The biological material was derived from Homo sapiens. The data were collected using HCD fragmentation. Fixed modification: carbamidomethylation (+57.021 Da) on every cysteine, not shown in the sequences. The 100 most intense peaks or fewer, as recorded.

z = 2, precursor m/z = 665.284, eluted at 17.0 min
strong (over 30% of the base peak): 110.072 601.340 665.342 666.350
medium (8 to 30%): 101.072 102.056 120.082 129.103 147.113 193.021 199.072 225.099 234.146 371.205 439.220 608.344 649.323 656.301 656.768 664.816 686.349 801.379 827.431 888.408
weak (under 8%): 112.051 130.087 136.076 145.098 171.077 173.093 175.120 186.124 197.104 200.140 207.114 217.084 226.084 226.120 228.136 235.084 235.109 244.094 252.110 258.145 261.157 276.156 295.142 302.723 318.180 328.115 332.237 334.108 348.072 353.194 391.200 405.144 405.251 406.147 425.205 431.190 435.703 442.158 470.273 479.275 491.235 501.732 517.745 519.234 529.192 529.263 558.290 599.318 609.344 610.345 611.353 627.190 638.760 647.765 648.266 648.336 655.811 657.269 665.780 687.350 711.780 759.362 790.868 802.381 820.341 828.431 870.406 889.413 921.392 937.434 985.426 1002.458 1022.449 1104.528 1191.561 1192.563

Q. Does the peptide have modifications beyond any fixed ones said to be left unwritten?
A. Yes: cyclisation to pyroglutamate on the N-terminus.

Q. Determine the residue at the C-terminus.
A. Lysine (K)

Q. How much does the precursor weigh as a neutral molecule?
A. M = (m/z − 1.00728) × 2 = 1328.553 Da.

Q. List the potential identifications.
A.
#1 [-17.0265]-QSENSDSEVHSK	near certain

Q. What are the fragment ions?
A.
101.072: imm. Q
102.056: imm. E
110.072: imm. H
129.103: y1-H2O
130.087: y1-NH3
147.113: y1
171.077: a2
199.072: b2
234.146: y2
328.115: b3
353.194: y3-H2O
371.205: y3
435.703: y8-H2O(2+)
442.158: b4
470.273: y4
501.732: y9(2+)
529.192: b5
599.318: y5
627.190: b6-NH3
656.768: prec-NH3(2+)
657.269: prec-NH3(2+) iso1
686.349: y6
687.350: y6 iso1
801.379: y7
802.381: y7 iso1
870.406: y8-H2O
888.408: y8
889.413: y8 iso1
985.426: y9-NH3
1002.458: y9

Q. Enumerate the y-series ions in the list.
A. y1, y2, y3, y4, y5, y6, y7, y8 and y9.

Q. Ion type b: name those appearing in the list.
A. b2, b3, b4 and b5.

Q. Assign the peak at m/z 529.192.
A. m/z 529.192 is due to b5, that is, the first 5 residues (QSENS), charge 1+.

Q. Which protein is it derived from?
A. Filaggrin-2 (FLG2, Q5D862), residues 1272 to 1283.